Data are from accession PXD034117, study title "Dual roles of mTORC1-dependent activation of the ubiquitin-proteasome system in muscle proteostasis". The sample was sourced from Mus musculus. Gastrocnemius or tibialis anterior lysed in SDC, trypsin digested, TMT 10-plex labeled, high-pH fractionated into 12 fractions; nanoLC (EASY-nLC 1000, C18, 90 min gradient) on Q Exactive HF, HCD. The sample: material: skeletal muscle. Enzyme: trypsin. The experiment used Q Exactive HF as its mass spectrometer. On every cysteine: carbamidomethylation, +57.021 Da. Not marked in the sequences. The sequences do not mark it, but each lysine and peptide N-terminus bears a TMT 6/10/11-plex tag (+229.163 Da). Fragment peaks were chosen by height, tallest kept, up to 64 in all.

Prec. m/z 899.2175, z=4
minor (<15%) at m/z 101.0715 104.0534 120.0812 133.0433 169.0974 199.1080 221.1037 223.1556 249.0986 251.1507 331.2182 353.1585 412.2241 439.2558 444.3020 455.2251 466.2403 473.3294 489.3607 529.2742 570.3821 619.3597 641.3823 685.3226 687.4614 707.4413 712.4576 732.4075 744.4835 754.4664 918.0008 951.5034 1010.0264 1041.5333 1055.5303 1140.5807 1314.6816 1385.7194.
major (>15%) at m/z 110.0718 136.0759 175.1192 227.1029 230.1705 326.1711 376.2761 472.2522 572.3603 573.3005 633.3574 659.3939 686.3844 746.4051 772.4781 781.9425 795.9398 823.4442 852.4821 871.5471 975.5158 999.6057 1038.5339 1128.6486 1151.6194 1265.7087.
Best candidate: TIQSLVQEHPEVIMDCVAYLSQHLTPAER
Match probability: 99%
Formula: C154[13C]4H254N41[15N]O49S2
Precursor mass error: +5.2 ppm
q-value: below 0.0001
Organism: Mus musculus
Explained peaks:
101.0715: imm Q
104.0534: imm M
110.0718: imm H
133.0433: imm C(cam)
136.0759: imm Y
169.0974: int. PA
175.1192: y1
199.1080: int. TP
223.1556: int. HL-CO
227.1029: int. PE
230.1705: whole tag
251.1507: int. HL
326.1711: int. PEV
331.2182: b1
353.1585: int. SQH
412.2241: y7++
439.2558: int. PEVI
444.3020: b2
455.2251: y4-NH3
466.2403: int. LSQH
472.2522: y4
572.3603: b3
573.3005: y5
633.3574: b9++
641.3823: b4-H2O
659.3939: b4
685.3226: int. PEVIMD
686.3844: y6
744.4835: a5
746.4051: b11++
754.4664: b5-H2O
772.4781: b5
795.9398: b12++
823.4442: y7
852.4821: b13++
871.5471: b6
918.0008: b14++
951.5034: y8
975.5158: b15++
999.6057: b7
1038.5339: y9
1041.5333: b25+++
1055.5303: b16++
1128.6486: b8
1140.5807: b18++
1151.6194: y10
1265.7087: b9
1314.6816: y11
1385.7194: y12